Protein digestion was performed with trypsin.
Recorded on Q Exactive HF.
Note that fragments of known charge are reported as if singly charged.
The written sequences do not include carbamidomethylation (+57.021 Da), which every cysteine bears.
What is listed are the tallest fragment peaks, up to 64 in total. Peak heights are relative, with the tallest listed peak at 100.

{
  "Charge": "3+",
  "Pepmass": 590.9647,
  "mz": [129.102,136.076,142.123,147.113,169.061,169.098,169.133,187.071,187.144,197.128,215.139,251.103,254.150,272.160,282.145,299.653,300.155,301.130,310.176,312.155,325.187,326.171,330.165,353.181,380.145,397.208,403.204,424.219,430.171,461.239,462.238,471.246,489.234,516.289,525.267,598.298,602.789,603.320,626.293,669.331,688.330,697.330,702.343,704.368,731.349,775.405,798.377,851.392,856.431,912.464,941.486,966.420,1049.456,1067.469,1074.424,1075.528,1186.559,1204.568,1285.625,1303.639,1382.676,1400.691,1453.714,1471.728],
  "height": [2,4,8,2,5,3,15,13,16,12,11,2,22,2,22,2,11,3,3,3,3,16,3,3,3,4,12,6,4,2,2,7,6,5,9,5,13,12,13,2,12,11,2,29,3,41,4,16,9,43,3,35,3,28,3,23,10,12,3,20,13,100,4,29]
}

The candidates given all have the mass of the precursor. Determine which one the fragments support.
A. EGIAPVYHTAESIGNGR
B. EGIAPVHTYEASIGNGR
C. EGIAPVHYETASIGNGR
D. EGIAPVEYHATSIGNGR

D. Ion matches (b and y): 10 for A, 11 for B, 12 for C and 14 for D.

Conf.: almost certain
Fragment annotation:
1400.691: y13
912.464: y9
775.405: y8
704.368: y7
1471.728: y14
1075.528: y10
282.145: b3-H2O
1303.639: y12
326.171: int(PVE)
169.133: int(PV-CO)
1382.676: y13-H2O
602.789: y11++
187.071: b2
626.293: int(PVEYH)
603.320: y6
197.128: int(PV)
1204.568: y11
403.204: y4
697.330: int(PVEYHA)
300.155: b3
1186.559: y11-H2O
489.234: int(PVEY)
169.061: b2-H2O
516.289: y5
136.076: immonium Y
430.171: int(EYH)
1453.714: y14-H2O
397.208: int(APVE)
353.181: b4-H2O
169.098: int(AP)
1285.625: y12-H2O
301.130: int(YH)
272.160: a3